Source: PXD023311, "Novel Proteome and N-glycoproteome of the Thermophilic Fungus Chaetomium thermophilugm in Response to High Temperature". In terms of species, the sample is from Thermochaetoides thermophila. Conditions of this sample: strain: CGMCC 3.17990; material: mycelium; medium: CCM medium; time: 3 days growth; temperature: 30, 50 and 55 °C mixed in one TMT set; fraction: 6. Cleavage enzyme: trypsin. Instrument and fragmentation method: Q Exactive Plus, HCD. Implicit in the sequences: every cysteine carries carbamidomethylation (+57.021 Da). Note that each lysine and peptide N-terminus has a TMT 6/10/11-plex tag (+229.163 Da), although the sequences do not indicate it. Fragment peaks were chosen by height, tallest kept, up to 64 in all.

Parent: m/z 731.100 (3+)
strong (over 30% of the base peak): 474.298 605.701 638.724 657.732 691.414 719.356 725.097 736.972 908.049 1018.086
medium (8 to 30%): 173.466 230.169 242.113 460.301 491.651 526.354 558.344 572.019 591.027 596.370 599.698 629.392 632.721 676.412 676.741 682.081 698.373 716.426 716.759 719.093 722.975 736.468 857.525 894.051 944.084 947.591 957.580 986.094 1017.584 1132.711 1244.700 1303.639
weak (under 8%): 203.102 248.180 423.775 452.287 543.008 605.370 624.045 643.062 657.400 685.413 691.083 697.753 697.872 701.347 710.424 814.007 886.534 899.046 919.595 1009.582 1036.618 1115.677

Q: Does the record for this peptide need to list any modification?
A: No modification to report.

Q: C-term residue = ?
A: Residue: threonine (T).

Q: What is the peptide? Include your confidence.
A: KTTGTPAKPGSTVGTT - 0.99

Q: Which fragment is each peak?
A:
203.10: y2-H2O
230.17: intact tag
242.11: int. PGS
423.78: b4++
474.30: b5++
526.35: int. PAK
558.34: b7++
701.35: y8-H2O
719.36: y8
725.10: prec-H2O+++
736.97: b8++
814.01: b10++
857.53: b11++
899.05: b12-H2O++
908.05: b12++
919.60: a5
947.59: b5
957.58: b13++
986.09: b14++
1036.62: b15++
1115.68: b7
1244.70: y11

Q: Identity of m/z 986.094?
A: The ion b14++ gives the peak at m/z 986.094; it corresponds to the first 14 residues (KTTGTPAKPGSTVG), charge 2+.

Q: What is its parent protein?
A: Uncharacterized protein (CTHT_0043130, G0SAQ6, Chaetomium thermophilum), residues 152 to 167.

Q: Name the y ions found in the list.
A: y8 and y11.